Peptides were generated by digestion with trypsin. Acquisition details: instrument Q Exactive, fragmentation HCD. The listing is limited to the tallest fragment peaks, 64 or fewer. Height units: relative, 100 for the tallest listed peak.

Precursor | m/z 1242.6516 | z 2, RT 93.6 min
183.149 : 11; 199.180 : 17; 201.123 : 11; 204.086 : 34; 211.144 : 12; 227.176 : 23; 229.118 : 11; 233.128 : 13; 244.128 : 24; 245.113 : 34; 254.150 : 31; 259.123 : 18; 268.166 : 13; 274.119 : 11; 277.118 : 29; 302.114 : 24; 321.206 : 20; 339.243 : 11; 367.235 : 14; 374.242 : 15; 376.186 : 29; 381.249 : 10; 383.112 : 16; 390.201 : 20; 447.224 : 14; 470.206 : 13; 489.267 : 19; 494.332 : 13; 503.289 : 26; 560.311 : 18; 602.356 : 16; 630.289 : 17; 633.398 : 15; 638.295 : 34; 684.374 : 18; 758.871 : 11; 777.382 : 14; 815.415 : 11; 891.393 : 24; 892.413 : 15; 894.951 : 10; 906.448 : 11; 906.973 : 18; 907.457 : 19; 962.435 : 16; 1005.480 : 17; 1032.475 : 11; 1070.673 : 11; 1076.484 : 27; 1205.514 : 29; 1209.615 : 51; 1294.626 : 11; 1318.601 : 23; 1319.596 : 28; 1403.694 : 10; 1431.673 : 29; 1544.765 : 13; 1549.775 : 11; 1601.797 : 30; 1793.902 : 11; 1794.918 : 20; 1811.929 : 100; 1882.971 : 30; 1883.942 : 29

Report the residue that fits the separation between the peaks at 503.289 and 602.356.
The observed gap, 99.067, agrees with the residue mass of valine (V), 99.068.

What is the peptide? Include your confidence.
LLFEVAPLGLLIENAGGFSSDGHK, probability 90%

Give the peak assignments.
{"y6": 630.289, "y9": 891.393, "y10": 962.435, "y11": 1076.484, "y12": 1205.514, "y13": 1318.601, "y14": 1431.673, "y15": 1544.765, "y16": 1601.797, "y18": 1811.929, "y19": 1882.971, "b2": 227.176, "b3": 374.242, "b4": 503.289, "b5": 602.356, "y18-H2O": 1793.902, "y18-NH3": 1794.918, "a2": 199.180, "internal VAP": 268.166, "internal FEV": 376.186, "internal VAPL": 381.249, "internal LFE": 390.201, "internal FEVA": 447.224, "internal LFEV": 489.267, "internal PLGLL": 494.332, "y13 13C": 1319.596}

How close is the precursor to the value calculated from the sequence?
We calculate m/z 1242.6603, so the error is -7.0 ppm.

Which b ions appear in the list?
b2, b3, b4 and b5.